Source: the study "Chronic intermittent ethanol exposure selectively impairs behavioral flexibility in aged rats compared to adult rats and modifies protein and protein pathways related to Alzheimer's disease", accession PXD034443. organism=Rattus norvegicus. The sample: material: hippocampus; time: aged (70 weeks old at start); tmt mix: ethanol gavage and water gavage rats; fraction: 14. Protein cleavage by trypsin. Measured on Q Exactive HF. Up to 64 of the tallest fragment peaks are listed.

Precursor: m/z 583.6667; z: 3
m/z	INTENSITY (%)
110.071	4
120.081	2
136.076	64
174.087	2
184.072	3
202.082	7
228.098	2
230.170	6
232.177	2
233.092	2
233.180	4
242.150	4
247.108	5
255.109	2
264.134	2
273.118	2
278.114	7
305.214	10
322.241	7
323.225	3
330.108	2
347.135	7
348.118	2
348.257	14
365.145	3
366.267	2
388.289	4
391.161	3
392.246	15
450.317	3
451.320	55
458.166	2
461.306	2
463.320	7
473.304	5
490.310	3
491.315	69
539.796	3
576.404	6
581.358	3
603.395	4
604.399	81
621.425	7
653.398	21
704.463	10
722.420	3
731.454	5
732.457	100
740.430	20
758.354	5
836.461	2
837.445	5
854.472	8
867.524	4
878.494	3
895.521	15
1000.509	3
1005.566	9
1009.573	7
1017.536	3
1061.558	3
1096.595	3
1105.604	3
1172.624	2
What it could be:
1. (+304.21)-SVLQYNSAMK(+304.21) 99%
Modifications: a TMTpro tag on the N-terminus and a TMTpro tag on K10 | Calculated monoisotopic mass: 1747.9788 Da | Error: -0.3 ppm | Share of listed intensity explained: 82% | Bond coverage: 8 of 9 | Precursor neutral mass: 1747.978 Da
Annotated peaks: 136.08 -> imm. Y, 174.09 -> internal NS-28, 184.07 -> internal NS-18, 202.08 -> internal NS, 242.15 -> internal LQ, 255.11 -> internal NSA-18, 273.12 -> internal NSA, 278.11 -> internal YN, 305.21 -> cleaved tag, 347.14 -> internal YNS-18, 365.15 -> internal YNS, 392.25 -> b1, 451.32 -> y1, 463.32 -> a2, 473.30 -> b2-18, 491.32 -> b2, 576.40 -> a3, 604.40 -> b3, 653.40 -> y3, 704.46 -> a4, 722.42 -> y4-18, 732.46 -> b4, 740.43 -> y4, 836.46 -> y5-18, 837.45 -> y5-17, 854.47 -> y5, 867.52 -> a5, 878.49 -> b5-17, 895.52 -> b5, 1000.51 -> y6-17, 1009.57 -> b6, 1017.54 -> y6, 1096.60 -> b7